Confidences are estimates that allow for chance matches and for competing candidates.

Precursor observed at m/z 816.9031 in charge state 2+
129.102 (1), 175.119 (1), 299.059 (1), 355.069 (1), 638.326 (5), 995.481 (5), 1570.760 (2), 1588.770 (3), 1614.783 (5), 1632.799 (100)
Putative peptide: VKIEYAGPDGTFGTR with a sodium ion in place of a proton (+21.982 Da) (unlocalised)
Est. probability: 40%
Alternative assignments: none close
Measured neutral mass: 1631.792 Da
Labelled peaks: {"175.119": "y1", "638.326": "y6", "995.481": "b9", "1632.799": "precursor"}

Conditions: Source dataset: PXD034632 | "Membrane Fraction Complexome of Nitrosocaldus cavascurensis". Sampled organism(s): Candidatus Nitrosocaldus cavascurensis. The proteins were cleaved with trypsin. Acquisition was done on Q Exactive HF. Fragment peaks have been charge-reduced to 1+ wherever their charge could be determined.